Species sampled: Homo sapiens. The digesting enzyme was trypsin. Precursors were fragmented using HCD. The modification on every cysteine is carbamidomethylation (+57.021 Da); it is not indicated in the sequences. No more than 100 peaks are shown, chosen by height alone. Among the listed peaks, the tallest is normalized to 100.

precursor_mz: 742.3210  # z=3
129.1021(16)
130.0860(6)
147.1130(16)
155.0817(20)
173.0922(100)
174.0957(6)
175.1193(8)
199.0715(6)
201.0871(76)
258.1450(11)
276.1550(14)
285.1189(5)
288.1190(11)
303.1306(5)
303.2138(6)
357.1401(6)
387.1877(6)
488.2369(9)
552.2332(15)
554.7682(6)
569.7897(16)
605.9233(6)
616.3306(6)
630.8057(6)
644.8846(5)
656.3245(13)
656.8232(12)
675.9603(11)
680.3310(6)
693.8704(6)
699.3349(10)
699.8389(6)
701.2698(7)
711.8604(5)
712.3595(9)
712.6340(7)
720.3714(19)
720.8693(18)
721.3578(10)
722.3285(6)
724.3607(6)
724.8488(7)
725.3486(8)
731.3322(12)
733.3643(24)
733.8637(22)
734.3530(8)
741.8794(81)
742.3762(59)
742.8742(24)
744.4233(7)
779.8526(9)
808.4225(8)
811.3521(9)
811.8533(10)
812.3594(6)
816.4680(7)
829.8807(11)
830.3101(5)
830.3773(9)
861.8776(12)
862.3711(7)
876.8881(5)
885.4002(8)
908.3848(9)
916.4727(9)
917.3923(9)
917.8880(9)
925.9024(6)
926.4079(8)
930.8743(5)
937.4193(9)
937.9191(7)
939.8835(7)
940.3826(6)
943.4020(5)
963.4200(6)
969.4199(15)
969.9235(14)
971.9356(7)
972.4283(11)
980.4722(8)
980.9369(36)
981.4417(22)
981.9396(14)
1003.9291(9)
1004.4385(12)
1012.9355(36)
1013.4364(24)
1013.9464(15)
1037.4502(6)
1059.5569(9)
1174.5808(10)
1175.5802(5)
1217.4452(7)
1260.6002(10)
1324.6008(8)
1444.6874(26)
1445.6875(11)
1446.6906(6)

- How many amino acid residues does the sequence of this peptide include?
  Residue count: 19.

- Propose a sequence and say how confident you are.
  AESSQTCHSEQGDKKM[Oxidation]EEK (99%)

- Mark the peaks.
  129.1021 [y1-H2O+] | 130.0860 [y1-NH3+] | 147.1130 [y1+] | 173.0922 [a2+] | 174.0957 [a2+ M+1] | 201.0871 [b2+] | 258.1450 [y2-H2O+] | 276.1550 [y2+] | 285.1189 [internal SSQ-H2O] | 288.1190 [b3+] | 303.1306 [internal SSQ] | 357.1401 [b4-H2O+] | 387.1877 [y3-H2O+] | 488.2369 [y4-CH4SO+] | 552.2332 [y4+] | 554.7682 [y9++] | 616.3306 [y5-CH4SO+] | 680.3310 [y5+] | 699.3349 [y12-CH4SO++] | 699.8389 [y12-CH4SO++ M+1] | 722.3285 [y12-H2O++] | 731.3322 [y12++] | 744.4233 [y6-CH4SO+] | 808.4225 [y6+] | 811.3521 [y13++] | 811.8533 [y13++ M+1] | 812.3594 [y13++ M+2] | 829.8807 [y14-CH4SO++] | 830.3773 [y14-CH4SO++ M+1] | 861.8776 [y14++] | 916.4727 [y8-CH4SO+] | 917.3923 [y15-NH3++] | 917.8880 [y15-NH3++ M+1] | 925.9024 [y15++] | 926.4079 [y15++ M+1] | 937.4193 [y16-CH4SO++] | 937.9191 [y16-CH4SO++ M+1] | 969.4199 [y16++] | 969.9235 [y16++ M+1] | 980.4722 [y8+] | 980.9369 [y17-CH4SO++] | 981.4417 [y17-CH4SO++ M+1] | 981.9396 [y17-CH4SO++ M+2] | 1003.9291 [y17-H2O++] | 1004.4385 [y17-H2O++ M+1] | 1012.9355 [y17++] | 1013.4364 [y17++ M+1] | 1013.9464 [y17++ M+2] | 1260.6002 [y11-CH4SO+] | 1324.6008 [y11+]

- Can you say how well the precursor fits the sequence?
  The error is +1.8 ppm relative to the theoretical m/z of 742.3197.

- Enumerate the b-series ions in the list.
  b2 and b3.